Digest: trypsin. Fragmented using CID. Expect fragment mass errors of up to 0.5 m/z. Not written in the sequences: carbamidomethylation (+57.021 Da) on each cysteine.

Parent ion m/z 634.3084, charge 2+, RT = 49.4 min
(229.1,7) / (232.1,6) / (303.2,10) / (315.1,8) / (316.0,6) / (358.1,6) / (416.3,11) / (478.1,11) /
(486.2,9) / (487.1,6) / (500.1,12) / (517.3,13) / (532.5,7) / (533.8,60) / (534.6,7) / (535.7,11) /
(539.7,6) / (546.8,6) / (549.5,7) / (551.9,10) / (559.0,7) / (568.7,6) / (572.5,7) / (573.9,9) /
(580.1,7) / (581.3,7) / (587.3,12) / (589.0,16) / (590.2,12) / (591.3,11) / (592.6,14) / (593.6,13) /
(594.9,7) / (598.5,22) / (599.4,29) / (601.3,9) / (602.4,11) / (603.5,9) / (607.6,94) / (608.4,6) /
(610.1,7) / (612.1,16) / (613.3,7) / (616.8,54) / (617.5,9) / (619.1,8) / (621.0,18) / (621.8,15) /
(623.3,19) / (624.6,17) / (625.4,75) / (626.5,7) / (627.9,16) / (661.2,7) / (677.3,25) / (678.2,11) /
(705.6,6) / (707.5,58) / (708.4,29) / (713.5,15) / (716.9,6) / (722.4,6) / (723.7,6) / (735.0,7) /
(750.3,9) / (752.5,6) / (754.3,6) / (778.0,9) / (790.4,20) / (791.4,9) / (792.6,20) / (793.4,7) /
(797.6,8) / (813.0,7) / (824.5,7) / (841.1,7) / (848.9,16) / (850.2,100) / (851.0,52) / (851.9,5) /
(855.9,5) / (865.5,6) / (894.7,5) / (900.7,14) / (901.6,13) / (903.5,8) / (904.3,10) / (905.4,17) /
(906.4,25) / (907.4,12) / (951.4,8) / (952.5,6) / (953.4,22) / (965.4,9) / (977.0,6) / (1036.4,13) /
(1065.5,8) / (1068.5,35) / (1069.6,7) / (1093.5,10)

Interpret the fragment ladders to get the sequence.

The precursor's neutral mass is 1266.602 Da, given m/z 634.3084 and charge 2+.

Reading from the C-terminal end, the y series starts at water plus a proton (19.018):
y2 232.1: +213.1 = a gap that could be G + R, or N + V
y3 303.2: +71.1 = A
y4 416.3: +113.1 = L/I
y5 517.3: +101.0 = T
y6 677.3: +160.0 = C(+57.02)
y7 790.4: +113.1 = L/I
y8 953.4: +163.0 = Y
y9 1068.5: +115.1 = D
What remains between the final y ion and the whole peptide (MH+)? 199.1 = a gap that could be A + K/Q

Take a proton (1.007) as the start and read the b series from the N-terminus:
b 315.1: +314.1 = a gap that could be K/Q + W
b 478.1: +163.0 = Y
b 965.4: +487.3 = unidentified residues
b 1036.4: +71.0 = A
b 1093.5: +57.1 = G
What is left from the last b ion to MH+ less water: 156.1 = R

The steps fix (199.1 Da)DYLCTLAGR, where a mass stands for residues that they leave open. L stands for leucine or isoleucine, which have the same mass.

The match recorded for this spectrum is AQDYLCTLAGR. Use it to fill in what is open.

199.1 = AQ (calculated 199.096)
Whole peptide: calculated 1266.603 Da, measured 1266.602.

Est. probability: 99%
Fragment ions: 232.1 -> y2; 303.2 -> y3; 416.3 -> y4; 517.3 -> y5; 677.3 -> y6; 790.4 -> y7; 953.4 -> y8; 1068.5 -> y9; 315.1 -> b3; 478.1 -> b4; 965.4 -> b8; 1036.4 -> b9; 1093.5 -> b10; 1065.5 -> a10; 625.4 -> prec-H2O++; 678.2 -> y6 isotope; 791.4 -> y7 isotope; 1069.6 -> y9 isotope